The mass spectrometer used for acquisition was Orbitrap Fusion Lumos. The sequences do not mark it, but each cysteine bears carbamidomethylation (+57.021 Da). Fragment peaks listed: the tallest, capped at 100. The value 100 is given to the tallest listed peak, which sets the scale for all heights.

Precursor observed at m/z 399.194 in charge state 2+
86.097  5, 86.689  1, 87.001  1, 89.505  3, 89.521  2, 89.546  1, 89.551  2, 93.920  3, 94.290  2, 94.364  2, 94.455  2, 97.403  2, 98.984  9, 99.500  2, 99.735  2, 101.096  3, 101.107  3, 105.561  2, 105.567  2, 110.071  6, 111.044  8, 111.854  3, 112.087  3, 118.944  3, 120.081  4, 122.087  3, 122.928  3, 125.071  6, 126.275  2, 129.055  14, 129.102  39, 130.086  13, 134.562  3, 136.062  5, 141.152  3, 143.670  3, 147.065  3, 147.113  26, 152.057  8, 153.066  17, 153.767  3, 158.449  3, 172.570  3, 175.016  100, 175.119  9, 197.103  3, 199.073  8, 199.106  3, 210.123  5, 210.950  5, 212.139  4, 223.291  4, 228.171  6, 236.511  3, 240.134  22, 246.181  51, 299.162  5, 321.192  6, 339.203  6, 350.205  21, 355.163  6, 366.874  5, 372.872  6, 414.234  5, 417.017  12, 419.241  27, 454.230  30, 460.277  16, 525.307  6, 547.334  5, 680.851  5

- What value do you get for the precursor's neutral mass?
  796.373 Da; that is (m/z − 1.00728) times 2.

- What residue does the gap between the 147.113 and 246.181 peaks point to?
  The peaks are 99.068 apart, matching valine (V) with residue mass 99.068.

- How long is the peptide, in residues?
  Number of residues: 7.

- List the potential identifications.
  * T(ph)DGVVVK | 0.99

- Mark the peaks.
  Imm-K (101.107), y1-H2O (129.102), y1-NH3 (130.086), y1 (147.113), b2-H3PO4 (199.073), y2-H2O (228.171), y2 (246.181), prec-H3PO4^2 (350.205), b4-H3PO4 (355.163), b5-H3PO4 (454.230)